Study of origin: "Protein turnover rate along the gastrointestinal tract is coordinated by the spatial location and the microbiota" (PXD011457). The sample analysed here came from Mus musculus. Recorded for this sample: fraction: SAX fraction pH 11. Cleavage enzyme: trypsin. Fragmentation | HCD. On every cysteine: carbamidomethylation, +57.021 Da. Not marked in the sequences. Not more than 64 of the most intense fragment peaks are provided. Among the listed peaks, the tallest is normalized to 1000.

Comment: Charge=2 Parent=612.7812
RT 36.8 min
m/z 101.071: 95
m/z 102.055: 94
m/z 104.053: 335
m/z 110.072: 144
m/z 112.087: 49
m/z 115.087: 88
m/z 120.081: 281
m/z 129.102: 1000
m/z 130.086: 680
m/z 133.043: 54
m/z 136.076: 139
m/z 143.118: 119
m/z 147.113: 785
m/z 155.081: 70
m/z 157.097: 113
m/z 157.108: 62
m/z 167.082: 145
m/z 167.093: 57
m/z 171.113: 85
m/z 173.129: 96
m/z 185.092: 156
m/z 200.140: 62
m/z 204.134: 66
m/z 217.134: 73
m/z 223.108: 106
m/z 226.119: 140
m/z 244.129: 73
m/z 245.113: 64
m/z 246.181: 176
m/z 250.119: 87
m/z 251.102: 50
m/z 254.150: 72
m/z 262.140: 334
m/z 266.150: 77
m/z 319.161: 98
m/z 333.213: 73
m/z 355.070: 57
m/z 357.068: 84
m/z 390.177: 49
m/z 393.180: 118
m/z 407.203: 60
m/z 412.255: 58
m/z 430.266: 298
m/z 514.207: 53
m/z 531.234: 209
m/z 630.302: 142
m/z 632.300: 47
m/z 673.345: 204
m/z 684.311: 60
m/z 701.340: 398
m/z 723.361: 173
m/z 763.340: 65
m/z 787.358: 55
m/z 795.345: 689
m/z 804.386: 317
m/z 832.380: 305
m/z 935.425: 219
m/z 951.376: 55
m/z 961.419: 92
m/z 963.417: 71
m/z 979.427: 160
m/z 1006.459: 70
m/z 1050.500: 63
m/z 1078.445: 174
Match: RNMEVAMMDK
Estimated confidence: confident
Modified residues: none
Theoretical neutral mass: 1223.5461 Da
Explained intensity: 54%
Taxon: Mus musculus
Measured neutral mass: 1223.548 Da
Explained peaks: 129.10 = y1-H2O | 147.11 = y1 | 130.09 = y1-NH3 | 701.34 = b6 | 104.05 = immonium M | 262.14 = y2 | 804.39 = a7 | 832.38 = b7 | 935.43 = a8 | 531.23 = b4 | 673.35 = a6 | 1078.45 = b9 | 630.30 = b5 | 393.18 = y3 | 102.06 = immonium E | 244.13 = y2-H2O | 963.42 = b8 | 245.11 = y2-NH3 | 684.31 = b6-NH3 | 514.21 = b4-NH3 | 112.09 = immonium R-NH3